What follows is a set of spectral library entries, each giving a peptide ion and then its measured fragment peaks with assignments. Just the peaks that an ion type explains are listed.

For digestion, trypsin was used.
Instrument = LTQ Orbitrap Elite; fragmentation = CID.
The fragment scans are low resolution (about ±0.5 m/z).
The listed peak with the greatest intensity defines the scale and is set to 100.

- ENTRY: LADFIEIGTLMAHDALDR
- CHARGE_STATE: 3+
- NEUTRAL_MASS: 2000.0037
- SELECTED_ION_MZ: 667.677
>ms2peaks
[909.2,100%] "y16++"
[721.5,59%] "y13++"
[778.1,47%] "y14++"
[600.4,26%] "y11++"
[851.6,25%] "y15++"
[944.7,18%] "y17++"
[712.5,15%] "y13-H2O++"
[571.8,8%] "y10++"
[797.5,5%] "y7"
[300.2,5%] "b3"
[447.2,5%] "b4"
[726.4,4%] "y6"
[928.4,4%] "y8"
[689.2,4%] "b6"
[802.5,3%] "b7"
[803.5,2%] "b7 isotope"
[798.4,2%] "y7 isotope"
Assignment confidence: very high

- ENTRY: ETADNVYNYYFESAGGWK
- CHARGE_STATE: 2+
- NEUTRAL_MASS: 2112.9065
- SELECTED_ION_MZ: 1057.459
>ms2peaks
[1484.8,100%] "y12"
[1321.6,70%] "y11"
[881.4,50%] "y8"
[1207.6,45%] "y10"
[612.3,25%] "b6-H2O"
[605.4,20%] "y6"
[734.4,19%] "y7"
[1583.8,14%] "y13"
[1322.6,12%] "y11 isotope"
[1233.6,11%] "b10"
[1216.5,11%] "b10-NH3"
[1070.6,9%] "b9"
[630.4,9%] "b6"
[447.3,9%] "y4"
Assignment confidence: very high

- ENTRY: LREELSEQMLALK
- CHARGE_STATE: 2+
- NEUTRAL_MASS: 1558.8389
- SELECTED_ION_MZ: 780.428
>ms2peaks
[1116.6,100%] "b9"
[1300.7,81%] "b11"
[558.9,74%] "b9++"
[1229.6,70%] "b10"
[985.5,60%] "b8"
[1413.9,55%] "b12"
[1301.8,48%] "b11 isotope"
[1117.5,41%] "b9 isotope"
[1230.7,41%] "b10 isotope"
[641.5,40%] "b5"
[857.5,39%] "b7"
[1414.8,37%] "b12 isotope"
[986.5,33%] "b8 isotope"
[528.4,30%] "b4"
[331.2,30%] "y3"
[493.3,28%] "b8++"
[1032.6,28%] "y9"
[728.5,27%] "b6"
[686.4,25%] "y6-NH3"
[707.4,22%] "b12++"
[615.4,20%] "b10++"
[1272.7,18%] "a11 or y11-H2O"
[703.4,17%] "y6"
[858.5,17%] "b7 isotope"
[642.4,17%] "b5 isotope"
[575.4,14%] "y5"
[919.4,14%] "y8"
[260.2,14%] "y2"
Assignment confidence: very high

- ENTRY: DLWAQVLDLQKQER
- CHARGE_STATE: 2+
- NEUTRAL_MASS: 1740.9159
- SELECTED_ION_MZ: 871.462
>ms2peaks
[1029.6,100%] "y8"
[801.4,61%] "y6"
[916.5,54%] "y7"
[1128.6,46%] "y9"
[1030.6,45%] "y8 isotope"
[814.0,44%] "y13++"
[757.6,42%] "y12++"
[664.5,30%] "y11++"
[688.4,27%] "y5"
[917.5,27%] "y7 isotope"
[1256.7,24%] "y10"
[802.5,23%] "y6 isotope"
[713.4,22%] "b6"
[1129.6,21%] "y9 isotope"
[486.2,20%] "b4"
[1327.7,19%] "y11"
[826.5,18%] "b7"
[560.3,17%] "y4"
[415.2,16%] "b3"
[1328.8,14%] "y11 isotope"
[1239.7,11%] "y10-NH3"
[809.5,10%] "b7-NH3"
[689.4,10%] "y5 isotope"
[432.2,9%] "y3"
[1054.5,9%] "b9"
[1257.7,9%] "y10 isotope"
[695.4,8%] "b6-H2O"
[1011.6,7%] "y8-H2O"
Assignment confidence: very high

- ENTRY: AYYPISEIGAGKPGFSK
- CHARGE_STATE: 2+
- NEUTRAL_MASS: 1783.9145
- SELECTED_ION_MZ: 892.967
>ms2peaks
[694.5,100%] "y14++"
[848.5,61%] "y9"
[776.1,60%] "y15++"
[535.3,41%] "y5"
[849.4,27%] "y9 isotope"
[961.6,27%] "y10"
[1177.6,26%] "y12"
[857.6,23%] "y16++"
[720.4,22%] "y7"
[1387.8,22%] "y14"
[1388.8,18%] "y14 isotope"
[695.4,16%] "b6"
[1178.6,15%] "y12 isotope"
[589.4,13%] "y12++"
[962.5,13%] "y10 isotope"
[536.3,11%] "y5 isotope"
[1090.6,10%] "y11"
[791.4,10%] "y8"
[721.4,10%] "y7 isotope"
[830.4,9%] "y9-H2O"
[517.2,8%] "y5-H2O"
[937.5,7%] "b8"
[1290.8,7%] "y13"
[663.4,7%] "y6"
[685.3,7%] "y14-H2O++"
[806.5,6%] "b7-H2O"
[792.5,6%] "y8 isotope"
[1091.7,6%] "y11 isotope"
Assignment confidence: very high

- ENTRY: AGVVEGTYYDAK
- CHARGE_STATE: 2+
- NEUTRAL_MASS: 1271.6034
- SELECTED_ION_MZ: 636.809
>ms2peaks
[817.3,100%] "y7"
[946.4,76%] "y8"
[1045.4,38%] "y9"
[523.3,24%] "y9++"
[760.3,17%] "y6"
[327.1,16%] "b4"
[928.4,15%] "y8-H2O"
[456.3,14%] "b5"
[496.3,14%] "y4"
[659.3,13%] "y5"
[1055.4,11%] "b10"
[228.2,11%] "b3"
[299.1,10%] "a4"
Assignment confidence: very high